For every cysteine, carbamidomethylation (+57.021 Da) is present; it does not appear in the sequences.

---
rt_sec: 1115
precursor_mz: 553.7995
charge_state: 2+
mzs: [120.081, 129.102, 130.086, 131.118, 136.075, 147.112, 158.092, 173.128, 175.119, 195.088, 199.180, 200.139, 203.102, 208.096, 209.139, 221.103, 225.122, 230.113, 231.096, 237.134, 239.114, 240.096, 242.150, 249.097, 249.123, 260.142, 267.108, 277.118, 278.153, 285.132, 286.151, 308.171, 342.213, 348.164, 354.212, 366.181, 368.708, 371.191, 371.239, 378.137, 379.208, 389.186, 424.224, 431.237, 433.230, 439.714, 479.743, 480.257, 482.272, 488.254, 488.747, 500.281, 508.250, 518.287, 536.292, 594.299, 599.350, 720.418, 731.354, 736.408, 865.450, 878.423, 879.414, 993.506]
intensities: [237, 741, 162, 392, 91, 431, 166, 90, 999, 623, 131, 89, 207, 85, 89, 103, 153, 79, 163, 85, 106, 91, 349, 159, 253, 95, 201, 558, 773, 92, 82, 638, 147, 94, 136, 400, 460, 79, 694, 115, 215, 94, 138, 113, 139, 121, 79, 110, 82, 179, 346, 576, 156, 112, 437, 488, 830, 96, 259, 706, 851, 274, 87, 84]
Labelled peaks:
- y1-NH3, 158.092
- y1, 175.119
- int(HV-CO), 209.139
- b2-NH3, 225.122
- int(HV), 237.134
- int(EH-CO), 239.114
- b2, 242.150
- int(EH-H2O), 249.097
- int(EH), 267.108
- y3-NH3, 354.212
- y6^2+, 368.708
- b3, 371.191
- y3, 371.239
- y7-H2O^2+, 424.224
- y7^2+, 433.230
- a4, 480.257
- y4-H2O, 482.272
- y8-H2O^2+, 488.254
- y8-NH3^2+, 488.747
- y4, 500.281
- b4, 508.250
- y5, 599.350
- y6, 736.408
- y7, 865.450
- y8, 993.506
Match: LQEHVEPVR, near certain, 99%
Backbone bonds with an ion: 7 of 8
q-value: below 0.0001
Protein: Zinc finger protein 541 (Znf541, Q0GGX2)
Species: Mus musculus
Observed mass: 1105.584 Da
Another precursor seems to contribute: TEFHYQQR (2+), giving b2 231.096, y3 431.237, y4 594.299, y5 731.354, y6 878.423

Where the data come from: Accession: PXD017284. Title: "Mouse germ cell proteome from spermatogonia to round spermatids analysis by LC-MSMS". The sample comes from Mus musculus. The digest was prepared with trypsin. For these measurements the instrument was Q Exactive HF and fragmentation was done by HCD.